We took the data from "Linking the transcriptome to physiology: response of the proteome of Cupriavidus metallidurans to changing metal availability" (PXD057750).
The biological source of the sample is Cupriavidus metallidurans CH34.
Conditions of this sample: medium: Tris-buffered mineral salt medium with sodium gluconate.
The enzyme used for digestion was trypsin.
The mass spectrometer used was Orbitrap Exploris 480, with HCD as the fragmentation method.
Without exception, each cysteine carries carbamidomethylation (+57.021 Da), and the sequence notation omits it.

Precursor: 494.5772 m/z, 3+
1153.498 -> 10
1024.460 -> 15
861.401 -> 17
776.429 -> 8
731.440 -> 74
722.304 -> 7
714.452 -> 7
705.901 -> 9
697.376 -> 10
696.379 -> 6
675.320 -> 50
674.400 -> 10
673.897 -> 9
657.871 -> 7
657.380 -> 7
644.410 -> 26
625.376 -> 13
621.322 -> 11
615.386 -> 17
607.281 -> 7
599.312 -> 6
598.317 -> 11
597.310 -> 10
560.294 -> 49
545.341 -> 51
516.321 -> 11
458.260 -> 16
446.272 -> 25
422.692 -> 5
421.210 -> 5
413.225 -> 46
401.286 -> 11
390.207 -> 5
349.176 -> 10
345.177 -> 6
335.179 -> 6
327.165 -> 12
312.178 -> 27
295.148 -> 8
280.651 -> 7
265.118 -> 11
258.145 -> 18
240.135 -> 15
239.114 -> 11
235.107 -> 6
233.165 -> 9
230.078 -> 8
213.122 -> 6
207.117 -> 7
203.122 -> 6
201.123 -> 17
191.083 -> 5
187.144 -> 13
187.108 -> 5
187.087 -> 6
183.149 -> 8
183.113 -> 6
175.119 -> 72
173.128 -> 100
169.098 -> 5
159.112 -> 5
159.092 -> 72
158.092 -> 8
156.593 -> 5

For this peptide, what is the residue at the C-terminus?
Arginine, i.e. R.

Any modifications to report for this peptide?
The answer is no.

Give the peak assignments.
| m/z | ion |
|---|---|
| 173.128 | a2 |
| 159.092 | imm W |
| 175.119 | y1 |
| 675.320 | y5 |
| 560.294 | y4 |
| 413.225 | y3 |
| 312.178 | y2 |
| 258.145 | internal KE |
| 861.401 | y6 |
| 201.123 | b2 |
| 458.260 | b4 |
| 240.135 | internal KE-H2O |
| 1024.460 | y7 |
| 239.114 | internal TH |
| 621.322 | b5 |
| 1153.498 | y8 |
| 158.092 | y1-NH3 |
| 295.148 | y2-NH3 |
| 207.117 | y3^2+ |
| 280.651 | y4^2+ |
| 183.113 | b2-H2O |
| 156.593 | y2^2+ |
| 422.692 | y6-NH3^2+ |
| 421.210 | internal KEY |

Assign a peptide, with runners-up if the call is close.
1) SLKEYWDFTHR, probability 0.99

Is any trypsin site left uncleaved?
1 found, after K3.

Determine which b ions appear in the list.
b2, b4 and b5.

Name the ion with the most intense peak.
The peak at m/z 173.128 is the ion a2, which here means the first 2 residues (SL), charge 1+, minus CO.